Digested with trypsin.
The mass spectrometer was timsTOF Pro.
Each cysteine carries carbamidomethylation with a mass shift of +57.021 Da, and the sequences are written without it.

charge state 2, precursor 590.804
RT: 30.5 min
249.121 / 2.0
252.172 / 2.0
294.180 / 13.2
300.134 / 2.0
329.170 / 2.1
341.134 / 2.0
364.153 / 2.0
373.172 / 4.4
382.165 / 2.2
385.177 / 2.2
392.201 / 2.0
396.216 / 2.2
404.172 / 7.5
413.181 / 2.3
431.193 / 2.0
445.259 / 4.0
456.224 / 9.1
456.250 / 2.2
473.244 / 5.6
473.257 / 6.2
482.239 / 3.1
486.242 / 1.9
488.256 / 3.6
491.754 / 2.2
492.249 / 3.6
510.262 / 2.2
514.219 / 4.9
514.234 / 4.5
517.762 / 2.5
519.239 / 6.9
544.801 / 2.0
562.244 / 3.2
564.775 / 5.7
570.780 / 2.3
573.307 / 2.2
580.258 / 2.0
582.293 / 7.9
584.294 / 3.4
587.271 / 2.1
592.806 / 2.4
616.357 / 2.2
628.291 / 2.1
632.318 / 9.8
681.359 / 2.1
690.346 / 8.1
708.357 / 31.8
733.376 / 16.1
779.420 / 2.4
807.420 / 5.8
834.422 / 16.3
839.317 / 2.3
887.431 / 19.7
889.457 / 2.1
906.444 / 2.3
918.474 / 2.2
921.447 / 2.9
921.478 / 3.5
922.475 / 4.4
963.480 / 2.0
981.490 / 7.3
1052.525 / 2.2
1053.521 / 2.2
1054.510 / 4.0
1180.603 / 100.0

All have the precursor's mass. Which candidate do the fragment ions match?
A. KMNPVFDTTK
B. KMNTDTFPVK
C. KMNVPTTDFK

Final answer: C, KMNVPTTDFK. Count the b and y ions that match: 4 for A, 4 for B and 9 for C.

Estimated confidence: 0.99
Fragment ions: 294.180 = y2; 510.262 = y4; 708.357 = y6; 807.420 = y7; 921.478 = y8; 1052.525 = y9; 473.257 = b4; 887.431 = b8; 517.762 = b9^2; 492.249 = y4-18; 690.346 = y6-18; 456.224 = b4-17; 445.259 = a4; 582.293 = prec-17^2; 1180.603 = prec; 364.153 = int(TDF); 1053.521 = y9 isotope